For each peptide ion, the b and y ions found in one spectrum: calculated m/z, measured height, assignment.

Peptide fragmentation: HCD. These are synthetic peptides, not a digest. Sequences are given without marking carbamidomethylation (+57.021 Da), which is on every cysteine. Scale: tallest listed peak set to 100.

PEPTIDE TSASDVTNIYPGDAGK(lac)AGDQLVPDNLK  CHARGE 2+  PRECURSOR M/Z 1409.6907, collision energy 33
147.113/6 y1
260.197/6 y2
374.240/12 y3
462.183/11 b5
586.320/100 y5
685.388/9 y6
889.416/8 b18++
889.426/8 b9
926.531/7 y8
1766.892/12 y17

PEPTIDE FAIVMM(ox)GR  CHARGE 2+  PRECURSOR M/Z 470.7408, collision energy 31
175.119/51 y1
219.113/100 b2
232.140/8 y2
255.612/2 y4++
305.146/1 y5++
332.197/18 b3
361.688/1 y6++
379.176/9 y3
397.207/1 y7++
510.216/62 y4
609.285/80 y5
709.341/1 b6
722.369/53 y6
793.406/15 y7

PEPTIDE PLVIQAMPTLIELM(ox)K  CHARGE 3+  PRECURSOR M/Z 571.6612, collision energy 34
147.113/14 y1
211.144/57 b2
294.148/31 y2
310.213/66 b3
325.183/6 y5++
407.232/25 y3
423.297/36 b4
480.775/33 y8++
536.275/35 y4
551.355/40 b5
622.392/100 b6
649.359/28 y5
753.433/16 b7
762.443/32 y6
863.491/26 y7
960.543/59 y8

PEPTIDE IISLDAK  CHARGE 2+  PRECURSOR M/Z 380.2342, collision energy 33
147.113/39 y1
218.150/100 y2
227.175/10 b2
314.207/2 b3
333.177/53 y3
446.261/14 y4
533.293/87 y5
646.377/28 y6

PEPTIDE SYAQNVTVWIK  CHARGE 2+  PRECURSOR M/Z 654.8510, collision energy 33
147.113/100 y1
251.103/60 b2
260.197/49 y2
322.140/17 b3
446.276/41 y3
545.345/12 y4
646.392/42 y5
745.461/18 y6
859.504/48 y7
987.562/15 y8
1058.599/41 y9

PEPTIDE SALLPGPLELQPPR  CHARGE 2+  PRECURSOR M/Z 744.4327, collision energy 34
159.076/10 b2
175.119/9 y1
272.160/44 b3
369.224/16 y3
475.277/12 y8++
497.283/4 y4
503.788/2 y9++
552.314/27 y10++
608.856/4 y11++
610.367/9 y5
739.410/9 y6
852.494/3 y7
949.547/8 y8
1006.568/14 y9
1103.621/100 y10
1216.694/2 b12
1216.705/2 y11

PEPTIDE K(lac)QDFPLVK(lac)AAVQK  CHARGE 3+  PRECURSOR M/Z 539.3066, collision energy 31
147.113/100 y1
275.171/2 y2
329.182/7 b2
374.240/1 y3
408.253/1 y7++
444.209/15 b3
445.277/6 y4
516.314/21 y5
550.803/3 b8++
586.322/24 b9++
591.277/37 b4
644.369/1 y11++
688.330/5 b5
716.430/11 y6
735.404/6 b12++
801.414/4 b6
815.499/16 y7

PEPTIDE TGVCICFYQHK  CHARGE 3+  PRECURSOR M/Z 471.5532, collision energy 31
142.589/1 y2++
147.113/52 y1
159.076/87 b2
258.145/12 b3
284.172/59 y2
288.150/7 y4++
361.685/7 y5++
412.230/26 y3
418.175/16 b4
441.700/19 y6++
498.242/13 y7++
531.260/9 b5
575.294/48 y4
578.257/100 y8++
627.792/26 y9++
656.302/17 y10++
722.362/74 y5
838.359/1 b7
882.393/100 y6
995.477/23 y7
1155.507/14 y8

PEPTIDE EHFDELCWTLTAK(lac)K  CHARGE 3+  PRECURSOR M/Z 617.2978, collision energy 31
147.113/39 y1
267.109/34 b2
329.627/5 b5++
347.229/70 y2
367.226/8 y6++
386.169/8 b6++
414.177/28 b3
418.266/61 y3
519.314/100 y4
529.204/17 b4
632.398/89 y5
658.247/53 b5
733.445/88 y6
771.331/65 b6
919.525/43 y7
1331.573/1 b10

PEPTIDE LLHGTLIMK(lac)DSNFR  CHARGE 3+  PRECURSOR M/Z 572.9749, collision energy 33
175.119/62 y1
227.175/7 b2
322.187/7 y2
364.234/13 b3
419.706/12 y6++
436.230/6 y3
485.227/9 y7++
522.303/29 b5
523.262/52 y4
635.388/57 b6
638.289/100 y5
698.369/8 b12++
748.472/35 b7
838.405/45 y6
879.512/11 b8
969.446/49 y7